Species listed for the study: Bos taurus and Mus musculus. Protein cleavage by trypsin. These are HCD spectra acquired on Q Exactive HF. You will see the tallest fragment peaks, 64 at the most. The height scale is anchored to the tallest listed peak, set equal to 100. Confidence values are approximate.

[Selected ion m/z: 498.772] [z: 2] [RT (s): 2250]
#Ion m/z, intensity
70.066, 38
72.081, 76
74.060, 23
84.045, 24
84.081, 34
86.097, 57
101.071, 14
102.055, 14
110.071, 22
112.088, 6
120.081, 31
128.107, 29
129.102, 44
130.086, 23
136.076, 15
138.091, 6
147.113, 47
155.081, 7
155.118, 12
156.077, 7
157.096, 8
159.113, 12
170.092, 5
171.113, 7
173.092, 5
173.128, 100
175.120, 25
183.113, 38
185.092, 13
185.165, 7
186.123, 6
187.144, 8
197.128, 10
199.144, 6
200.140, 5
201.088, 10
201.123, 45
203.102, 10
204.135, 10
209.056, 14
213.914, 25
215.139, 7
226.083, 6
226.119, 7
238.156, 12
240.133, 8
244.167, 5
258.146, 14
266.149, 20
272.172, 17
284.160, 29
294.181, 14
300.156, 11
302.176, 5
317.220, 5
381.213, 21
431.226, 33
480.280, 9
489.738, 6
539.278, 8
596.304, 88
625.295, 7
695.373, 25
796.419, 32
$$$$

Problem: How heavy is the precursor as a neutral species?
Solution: (m/z − 1.00728) × 2 = 995.529 Da.

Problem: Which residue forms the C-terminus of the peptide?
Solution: Lysine (K).

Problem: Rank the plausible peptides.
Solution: VTTVGGTSFK, high

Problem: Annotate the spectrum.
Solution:
m/z 147.113: y1 +K
m/z 294.181: y2 +F
m/z 381.213: y3 +S
m/z 539.278: y5 +GT
m/z 596.304: y6 +G
m/z 695.373: y7 +V
m/z 796.419: y8 +T
m/z 201.123: b2 +VT
m/z 129.102: y1-H2O
m/z 130.086: y1-NH3
m/z 183.113: b2-H2O
m/z 284.160: b3-H2O
m/z 173.128: a2
m/z 157.096: int VG
m/z 185.092: int TT-H2O
m/z 203.102: int TT
m/z 240.133: int TVG-H2O
m/z 258.146: int TVG
m/z 72.081: V immonium
m/z 74.060: T immonium
m/z 84.081: K-NH3 immonium
m/z 120.081: F immonium

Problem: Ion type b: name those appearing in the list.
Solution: b2.

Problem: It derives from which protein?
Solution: Tripeptidyl-peptidase 1 (Tpp1, O89023, Mus musculus), residues 384 to 393; it is shared, with other genes numbering 1.

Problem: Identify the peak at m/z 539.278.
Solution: m/z 539.278, ion y5, the last 5 residues (GTSFK), charge 1+.

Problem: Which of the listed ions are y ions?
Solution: y1, y2, y3, y5, y6, y7 and y8.